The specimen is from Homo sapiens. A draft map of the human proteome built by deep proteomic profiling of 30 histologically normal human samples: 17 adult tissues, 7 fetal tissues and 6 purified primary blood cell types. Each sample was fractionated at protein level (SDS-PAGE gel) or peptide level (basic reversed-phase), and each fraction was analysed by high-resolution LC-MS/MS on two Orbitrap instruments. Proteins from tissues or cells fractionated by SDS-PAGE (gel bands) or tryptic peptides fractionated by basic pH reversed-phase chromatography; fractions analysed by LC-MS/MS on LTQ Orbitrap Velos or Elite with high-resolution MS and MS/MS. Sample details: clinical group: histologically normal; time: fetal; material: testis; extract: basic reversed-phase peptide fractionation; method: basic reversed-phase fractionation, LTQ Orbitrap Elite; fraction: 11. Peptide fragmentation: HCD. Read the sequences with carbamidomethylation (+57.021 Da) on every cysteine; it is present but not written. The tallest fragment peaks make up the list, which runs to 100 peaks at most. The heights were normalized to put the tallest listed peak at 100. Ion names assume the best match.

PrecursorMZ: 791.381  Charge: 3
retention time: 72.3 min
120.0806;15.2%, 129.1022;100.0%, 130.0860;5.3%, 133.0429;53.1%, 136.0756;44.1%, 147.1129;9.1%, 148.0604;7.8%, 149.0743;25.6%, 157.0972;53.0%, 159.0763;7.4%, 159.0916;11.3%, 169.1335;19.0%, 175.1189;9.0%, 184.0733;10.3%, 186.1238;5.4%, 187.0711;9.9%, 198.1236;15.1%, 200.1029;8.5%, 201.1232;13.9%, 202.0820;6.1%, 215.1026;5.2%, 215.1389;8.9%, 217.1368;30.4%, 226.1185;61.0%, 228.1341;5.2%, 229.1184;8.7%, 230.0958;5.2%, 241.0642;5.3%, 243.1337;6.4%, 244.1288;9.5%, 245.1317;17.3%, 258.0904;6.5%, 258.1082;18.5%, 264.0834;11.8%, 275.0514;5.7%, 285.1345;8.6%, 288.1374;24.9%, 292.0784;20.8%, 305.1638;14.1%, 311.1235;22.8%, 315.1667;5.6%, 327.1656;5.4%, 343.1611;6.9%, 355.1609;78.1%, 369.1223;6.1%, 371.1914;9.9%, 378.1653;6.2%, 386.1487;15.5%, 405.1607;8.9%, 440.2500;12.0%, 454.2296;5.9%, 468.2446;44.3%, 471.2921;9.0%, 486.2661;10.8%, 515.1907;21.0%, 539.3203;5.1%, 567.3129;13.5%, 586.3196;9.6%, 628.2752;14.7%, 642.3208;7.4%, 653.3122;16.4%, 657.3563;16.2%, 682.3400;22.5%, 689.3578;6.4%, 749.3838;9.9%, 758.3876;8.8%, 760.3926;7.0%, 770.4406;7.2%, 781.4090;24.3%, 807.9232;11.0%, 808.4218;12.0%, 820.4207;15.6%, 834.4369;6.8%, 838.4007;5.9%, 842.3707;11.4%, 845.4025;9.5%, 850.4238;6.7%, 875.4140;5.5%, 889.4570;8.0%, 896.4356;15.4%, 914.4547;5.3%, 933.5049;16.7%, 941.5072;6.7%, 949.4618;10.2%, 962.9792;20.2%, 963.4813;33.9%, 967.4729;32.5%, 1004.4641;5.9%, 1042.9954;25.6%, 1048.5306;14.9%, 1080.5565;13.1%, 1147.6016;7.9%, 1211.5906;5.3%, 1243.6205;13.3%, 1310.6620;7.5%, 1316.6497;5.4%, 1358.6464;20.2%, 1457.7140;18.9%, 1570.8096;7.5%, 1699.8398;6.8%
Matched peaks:
  148.0604 y(1)
  311.1235 y(2)
  653.3122 y(5)
  781.4090 y(6)
  896.4356 y(7)
  967.4729 y(8)
  1080.5565 y(9)
  1243.6205 y(10)
  1358.6464 y(11)
  1457.7140 y(12)
  1570.8096 y(13)
  1699.8398 y(14)
  850.4238 y(14)²⁺
  914.4547 y(15)²⁺
  962.9792 y(16)²⁺
  642.3208 y(16)³⁺
  1042.9954 y(17)²⁺
  157.0972 b(1)
  288.1374 b(2)
  949.4618 y(8)-H2O
  129.1022 a(1)
  315.1667 int. ADK
  355.1609 int. PQE
  371.1914 int. QEI
  378.1653 int. VDY
  386.1487 int. CPQ
  468.2446 int. PQEI
  471.2921 int. KKDV
  515.1907 int. CPQE
  567.3129 int. PQEIV
  682.3400 int. PQEIVD
  133.0429 imm(C(cam))
  136.0756 imm(Y)
  963.4813 y(16)²⁺+i
Best hit: [+43.0058]-LMCPQEIVDYIADKKDVYE
Conf.: almost certain, 99%
Modifications: carbamylation on the N-terminus; Chemical formula: C104H162N24O35S2; Calculated monoisotopic mass: 2371.1076 Da; From protein: Acyl carrier protein, mitochondrial (NDUFAB1, O14561); Protein's organism: Homo sapiens; Observed mass: 2371.121 Da; Order not fixed by the main ion series: K15-V17